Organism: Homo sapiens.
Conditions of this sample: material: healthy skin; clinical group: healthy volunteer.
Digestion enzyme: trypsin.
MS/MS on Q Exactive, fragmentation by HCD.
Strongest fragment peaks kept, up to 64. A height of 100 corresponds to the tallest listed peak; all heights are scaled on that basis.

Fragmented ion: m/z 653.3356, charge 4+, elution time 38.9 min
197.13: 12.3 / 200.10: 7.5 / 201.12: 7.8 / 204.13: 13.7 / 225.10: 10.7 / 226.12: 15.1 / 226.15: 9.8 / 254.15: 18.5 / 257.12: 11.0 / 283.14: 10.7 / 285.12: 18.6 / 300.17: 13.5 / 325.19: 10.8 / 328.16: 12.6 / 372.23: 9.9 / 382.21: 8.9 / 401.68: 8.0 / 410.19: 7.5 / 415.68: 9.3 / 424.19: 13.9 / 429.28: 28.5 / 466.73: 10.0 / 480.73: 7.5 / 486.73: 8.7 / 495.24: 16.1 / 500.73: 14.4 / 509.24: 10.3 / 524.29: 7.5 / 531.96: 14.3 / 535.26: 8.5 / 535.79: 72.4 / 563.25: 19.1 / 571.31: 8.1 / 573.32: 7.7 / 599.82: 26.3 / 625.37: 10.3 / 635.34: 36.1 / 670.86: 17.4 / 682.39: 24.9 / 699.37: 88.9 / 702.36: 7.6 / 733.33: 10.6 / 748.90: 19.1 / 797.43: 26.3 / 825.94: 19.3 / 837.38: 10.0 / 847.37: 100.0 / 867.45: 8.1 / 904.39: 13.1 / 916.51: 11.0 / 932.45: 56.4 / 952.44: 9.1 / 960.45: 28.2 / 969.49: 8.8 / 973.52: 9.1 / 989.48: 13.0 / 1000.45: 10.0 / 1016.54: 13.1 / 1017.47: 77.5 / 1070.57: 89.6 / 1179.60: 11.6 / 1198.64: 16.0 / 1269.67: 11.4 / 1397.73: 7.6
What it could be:
* GERGYP[+15.9949]GNIGPVGAAGAPGPHGPVGPAGK (prob. 70%)
Observed mass: 2609.313 Da
Fragment matches: b(8) = 847.37; y(12) = 1070.57; y(17)²⁺ = 699.37; b(10) = 1017.47; y(12)²⁺ = 535.79; a(9) = 932.45; y(15)²⁺ = 635.34; b(9) = 960.45; y(19)²⁺ = 797.43; y(14)²⁺ = 599.82; y(8) = 682.39; y(20)²⁺ = 825.94; b(5) = 563.25; y(18)²⁺ = 748.90; int. P[+15.9949]GN = 285.12; int. GPV = 254.15; y(16)²⁺ = 670.86; y(14) = 1198.64; int. GAP = 226.12; b(10)-NH3²⁺ = 500.73; y(19)³⁺ = 531.96; b(8)²⁺ = 424.19; y(2) = 204.13; a(10) = 989.48; int. PV = 197.13; y(15) = 1269.67; int. GAAG = 257.12; int. PVGA = 325.19; int. GAPG = 283.14; b(7) = 733.33; y(7) = 625.37; b(10)²⁺ = 509.24; b(10)-NH3 = 1000.45; y(4) = 372.23; b(8)-NH3²⁺ = 415.68; y(11) = 973.52; int. NIGP = 382.21; a(5) = 535.26; y(13)²⁺ = 571.31; y(17) = 1397.73; b(9)²⁺ = 480.73; int. GAA = 200.10